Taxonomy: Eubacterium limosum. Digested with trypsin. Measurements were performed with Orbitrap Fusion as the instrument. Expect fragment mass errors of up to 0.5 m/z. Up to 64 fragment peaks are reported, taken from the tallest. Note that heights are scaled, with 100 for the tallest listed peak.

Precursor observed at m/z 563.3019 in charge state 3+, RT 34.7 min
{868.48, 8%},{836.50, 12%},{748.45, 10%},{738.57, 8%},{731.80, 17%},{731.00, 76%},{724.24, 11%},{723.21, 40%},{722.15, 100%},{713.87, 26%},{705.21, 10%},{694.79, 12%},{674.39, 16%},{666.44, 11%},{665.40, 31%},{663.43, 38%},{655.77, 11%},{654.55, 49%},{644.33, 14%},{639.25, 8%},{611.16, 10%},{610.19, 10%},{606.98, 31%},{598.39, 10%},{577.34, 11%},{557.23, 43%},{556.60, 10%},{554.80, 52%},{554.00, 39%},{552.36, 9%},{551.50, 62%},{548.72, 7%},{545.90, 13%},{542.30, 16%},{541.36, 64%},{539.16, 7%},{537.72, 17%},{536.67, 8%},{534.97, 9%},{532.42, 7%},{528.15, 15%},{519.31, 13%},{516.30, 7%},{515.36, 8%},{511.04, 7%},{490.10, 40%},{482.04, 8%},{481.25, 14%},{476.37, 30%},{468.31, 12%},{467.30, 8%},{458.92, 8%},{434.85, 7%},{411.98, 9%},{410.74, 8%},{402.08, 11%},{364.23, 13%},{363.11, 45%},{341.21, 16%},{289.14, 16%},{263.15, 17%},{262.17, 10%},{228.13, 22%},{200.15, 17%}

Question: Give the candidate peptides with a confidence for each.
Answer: NIIGDLELDQTLTSR
P(correct): 0.99

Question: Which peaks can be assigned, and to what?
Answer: 200.15 (a2), 228.13 (b2), 262.17 (y2), 341.21 (b3), 363.11 (y3), 364.23 (y3 isotope), 410.74 (y7++), 434.85 (b8++), 467.30 (y8++), 476.37 (y4), 556.60 (b10++), 557.23 (precursor-H2O+++), 577.34 (y5), 606.98 (b11++), 654.55 (b12-H2O++), 663.43 (b12++), 674.39 (y12++), 705.21 (y6 or b13-H2O++), 713.87 (b13++), 731.00 (y13++), 868.48 (b8)

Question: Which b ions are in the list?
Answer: b2, b3, b8, b10, b11, b12 and b13.

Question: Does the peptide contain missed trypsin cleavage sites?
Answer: None.

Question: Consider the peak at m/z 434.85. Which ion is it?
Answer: At m/z 434.85: b8++, corresponding to the first 8 residues (NIIGDLEL), charge 2+.

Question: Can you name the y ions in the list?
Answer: y2, y3, y4, y5, y7, y8, y12 and y13.